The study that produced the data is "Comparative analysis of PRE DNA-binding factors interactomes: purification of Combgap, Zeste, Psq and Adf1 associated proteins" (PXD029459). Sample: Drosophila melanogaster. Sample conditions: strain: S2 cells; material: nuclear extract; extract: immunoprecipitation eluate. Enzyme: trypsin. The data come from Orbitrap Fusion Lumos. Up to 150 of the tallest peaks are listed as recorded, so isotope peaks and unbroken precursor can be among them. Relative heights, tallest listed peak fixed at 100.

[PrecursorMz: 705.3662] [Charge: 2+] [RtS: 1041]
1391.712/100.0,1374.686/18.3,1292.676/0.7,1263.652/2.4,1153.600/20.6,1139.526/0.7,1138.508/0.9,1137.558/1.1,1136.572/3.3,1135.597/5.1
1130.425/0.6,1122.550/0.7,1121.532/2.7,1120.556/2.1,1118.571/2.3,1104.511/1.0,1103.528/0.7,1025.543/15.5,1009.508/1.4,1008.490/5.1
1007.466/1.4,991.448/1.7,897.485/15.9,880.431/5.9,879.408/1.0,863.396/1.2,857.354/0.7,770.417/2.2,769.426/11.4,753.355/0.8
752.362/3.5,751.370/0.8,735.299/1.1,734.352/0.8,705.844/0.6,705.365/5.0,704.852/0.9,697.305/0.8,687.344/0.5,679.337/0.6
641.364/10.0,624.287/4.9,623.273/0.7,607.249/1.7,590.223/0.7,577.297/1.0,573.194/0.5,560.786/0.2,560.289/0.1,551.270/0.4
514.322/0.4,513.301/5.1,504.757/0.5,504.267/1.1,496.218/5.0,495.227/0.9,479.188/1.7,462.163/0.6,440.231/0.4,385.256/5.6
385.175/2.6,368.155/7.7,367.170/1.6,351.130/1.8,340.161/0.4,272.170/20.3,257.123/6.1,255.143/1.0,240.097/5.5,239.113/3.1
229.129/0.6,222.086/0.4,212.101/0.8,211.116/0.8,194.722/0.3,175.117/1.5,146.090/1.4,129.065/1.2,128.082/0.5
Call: QQQQQQQQLPR
Certainty: 0.99
Chemical formula: C57H96N22O20
Calculated monoisotopic mass: 1408.7171 Da
Share of listed intensity explained: 41%
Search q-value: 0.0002
Order not fixed by the main ion series: none
Annotated peaks: 175.12 y1, 229.13 a2, 239.11 b2-H2O, 240.10 b2-NH3, 255.14 y2-NH3, 257.12 b2, 272.17 y2, 367.17 b3-H2O, 368.16 b3-NH3, 385.26 y3, 495.23 b4-H2O, 504.76 y8-NH3++, 641.36 y5, 705.37 precursor++, 769.43 y6, 879.41 b7-H2O, 897.49 y7, 1007.47 b8-H2O, 1025.54 y8, 1121.53 b9-NH3, 1136.57 y9-NH3, 1153.60 y9